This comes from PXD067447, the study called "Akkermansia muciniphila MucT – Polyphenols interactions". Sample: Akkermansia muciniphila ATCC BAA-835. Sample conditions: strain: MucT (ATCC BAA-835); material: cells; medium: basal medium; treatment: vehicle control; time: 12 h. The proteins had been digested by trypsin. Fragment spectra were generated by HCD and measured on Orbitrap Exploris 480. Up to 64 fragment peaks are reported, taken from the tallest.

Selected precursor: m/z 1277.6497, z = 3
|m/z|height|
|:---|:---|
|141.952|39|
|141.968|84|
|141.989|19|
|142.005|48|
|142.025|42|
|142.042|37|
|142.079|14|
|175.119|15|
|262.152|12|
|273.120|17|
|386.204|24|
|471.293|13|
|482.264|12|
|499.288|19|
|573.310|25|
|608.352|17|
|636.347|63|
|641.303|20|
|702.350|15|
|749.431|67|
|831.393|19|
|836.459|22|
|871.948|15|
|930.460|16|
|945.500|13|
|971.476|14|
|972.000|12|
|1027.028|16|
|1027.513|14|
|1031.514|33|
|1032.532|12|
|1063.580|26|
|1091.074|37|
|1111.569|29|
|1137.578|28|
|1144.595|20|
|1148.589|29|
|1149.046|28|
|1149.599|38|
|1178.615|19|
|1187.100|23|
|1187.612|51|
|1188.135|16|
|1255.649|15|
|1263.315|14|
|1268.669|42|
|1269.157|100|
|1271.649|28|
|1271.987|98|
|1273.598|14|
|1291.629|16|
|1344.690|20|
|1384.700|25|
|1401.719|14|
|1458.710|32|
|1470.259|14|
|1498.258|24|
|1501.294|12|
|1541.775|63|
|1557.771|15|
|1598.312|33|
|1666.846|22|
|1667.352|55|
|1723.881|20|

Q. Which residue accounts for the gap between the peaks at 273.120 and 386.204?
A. Gap of 113.084 observed, consistent with residue mass 113.084 for leucine or isoleucine (L/I).

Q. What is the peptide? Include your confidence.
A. TGNLLHLSGGISVNGDDKYFGKVGQELTVEEGQAAAR
Probability correct: 99%
Competing matches: none in contention

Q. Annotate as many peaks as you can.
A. 175.119 (y1), 273.120 (b3), 386.204 (b4), 471.293 (a5), 482.264 (b5-NH3), 499.288 (b5), 573.310 (y6), 608.352 (a6), 636.347 (b6), 702.350 (y7), 749.431 (b7), 831.393 (y8), 836.459 (b8), 871.948 (y17²⁺), 930.460 (y9), 945.500 (y18²⁺), 971.476 (b19²⁺), 1027.028 (y19²⁺), 1031.514 (y10), 1063.580 (b11), 1091.074 (y20²⁺), 1137.578 (b22²⁺), 1144.595 (y11), 1148.589 (y21²⁺), 1178.615 (b23-NH3²⁺), 1187.100 (b23²⁺), 1187.612 (b23²⁺ isotope), 1255.649 (y12-H2O), 1271.649 (prec-H2O³⁺), 1271.987 (prec-NH3³⁺), 1291.629 (y24²⁺), 1384.700 (y26²⁺), 1401.719 (y13), 1458.710 (y14), 1498.258 (y29²⁺), 1541.775 (y30²⁺), 1557.771 (y15), 1598.312 (y31²⁺), 1666.846 (y32²⁺), 1667.352 (y32²⁺ isotope)

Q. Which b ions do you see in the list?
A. b3, b4, b5, b6, b7, b8, b11, b19, b22 and b23.

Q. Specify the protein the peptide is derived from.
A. Endoribonuclease L-PSP (Amuc_1705, B2UMG7), residues 34 to 70.

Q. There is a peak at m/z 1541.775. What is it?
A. The ion y30²⁺ gives the peak at m/z 1541.775; it corresponds to the last 30 residues (SGGISVNGDDKYFGKVGQELTVEEGQAAAR), charge 2+.

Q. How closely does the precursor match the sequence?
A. Taking 1277.6484 as the calculated m/z, the error equals +1.0 ppm.